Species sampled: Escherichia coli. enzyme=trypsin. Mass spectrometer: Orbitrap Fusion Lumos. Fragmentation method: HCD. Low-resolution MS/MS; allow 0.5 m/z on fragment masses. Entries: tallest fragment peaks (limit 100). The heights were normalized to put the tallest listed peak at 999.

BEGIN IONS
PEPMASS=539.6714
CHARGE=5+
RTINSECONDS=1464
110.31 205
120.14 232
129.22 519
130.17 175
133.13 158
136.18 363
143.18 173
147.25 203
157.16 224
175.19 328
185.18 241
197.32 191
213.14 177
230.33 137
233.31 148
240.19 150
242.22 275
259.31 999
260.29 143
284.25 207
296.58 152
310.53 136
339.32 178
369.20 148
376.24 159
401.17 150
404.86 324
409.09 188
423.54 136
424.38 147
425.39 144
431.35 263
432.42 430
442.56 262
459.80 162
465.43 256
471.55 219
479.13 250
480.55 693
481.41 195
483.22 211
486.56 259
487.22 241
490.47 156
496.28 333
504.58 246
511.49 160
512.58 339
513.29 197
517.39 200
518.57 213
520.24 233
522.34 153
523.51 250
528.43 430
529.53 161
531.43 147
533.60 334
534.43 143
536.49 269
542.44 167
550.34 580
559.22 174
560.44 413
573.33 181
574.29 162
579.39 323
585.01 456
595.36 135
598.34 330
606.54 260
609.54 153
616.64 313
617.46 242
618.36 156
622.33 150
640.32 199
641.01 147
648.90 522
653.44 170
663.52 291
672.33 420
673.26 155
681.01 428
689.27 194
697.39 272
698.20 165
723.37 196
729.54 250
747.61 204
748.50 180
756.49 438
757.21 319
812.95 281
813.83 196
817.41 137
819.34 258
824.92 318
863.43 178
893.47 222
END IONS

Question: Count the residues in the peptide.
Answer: A total of 23 residues.

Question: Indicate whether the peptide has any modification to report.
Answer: Yes, list oxidation on M7.

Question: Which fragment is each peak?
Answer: {"y1": 175.19, "b2": 242.22, "y4^2": 259.31, "y8^2": 480.55, "y4": 517.39, "y15^3": 585.01, "y11^2": 663.52, "y13^2": 756.49, "y14^2": 812.95}

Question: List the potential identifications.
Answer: KLEEHGM(+15.99)TQLGENHDITLDVSRR, high, 99%

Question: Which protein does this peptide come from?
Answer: NADPH-dependent aldehyde reductase YqhD (yqhD, Q46856), residues 359 to 381.

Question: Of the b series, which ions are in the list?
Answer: b2.

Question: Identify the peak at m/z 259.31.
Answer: m/z 259.31, ion y4^2, the last 4 residues (VSRR), charge 2+.